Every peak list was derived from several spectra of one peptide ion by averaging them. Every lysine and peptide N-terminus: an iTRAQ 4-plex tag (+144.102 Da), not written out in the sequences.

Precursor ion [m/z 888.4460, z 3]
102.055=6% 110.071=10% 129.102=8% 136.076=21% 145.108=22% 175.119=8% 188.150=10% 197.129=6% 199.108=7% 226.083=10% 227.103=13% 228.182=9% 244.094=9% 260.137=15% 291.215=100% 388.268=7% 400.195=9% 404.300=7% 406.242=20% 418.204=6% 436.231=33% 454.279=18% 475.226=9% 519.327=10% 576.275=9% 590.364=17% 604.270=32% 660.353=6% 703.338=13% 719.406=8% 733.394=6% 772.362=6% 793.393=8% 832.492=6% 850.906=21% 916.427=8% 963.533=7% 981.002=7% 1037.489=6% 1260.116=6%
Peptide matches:
1) DGTGEVSFFNKDDMLEAIDK: 0.99
Mods: only the fixed ones
Chemical formula: C108[13C]9H183N26[15N]3O39S
Bonds covered: 14 of 19
Residues whose order the peaks leave open: G2-T3, S7-N10, K11-D12
What each peak is:
102.055=6% [imm(E)] 110.071=10% [none] 129.102=8% [none] 136.076=21% [none] 145.108=22% [tag ion] 175.119=8% [none] 188.150=10% [none] 197.129=6% [none] 199.108=7% [none] 226.083=10% [none] 227.103=13% [none] 228.182=9% [none] 244.094=9% [none] 260.137=15% [b1] 291.215=100% [y1] 388.268=7% [none] 400.195=9% [b3-H2O] 404.300=7% [none] 406.242=20% [y2] 418.204=6% [b3] 436.231=33% [none] 454.279=18% [none] 475.226=9% [b4] 519.327=10% [y3] 576.275=9% [a5] 590.364=17% [y4] 604.270=32% [b5] 660.353=6% [none] 703.338=13% [b6] 719.406=8% [y5] 733.394=6% [y10++] 772.362=6% [b7-H2O] 793.393=8% [b12++] 832.492=6% [y6] 850.906=21% [b13++] 916.427=8% [b14++] 963.533=7% [y7] 981.002=7% [y14++] 1037.489=6% [b16++] 1260.116=6% [none]

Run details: The sample was taken from Plasmodium falciparum. The peptide ions were fragmented by HCD.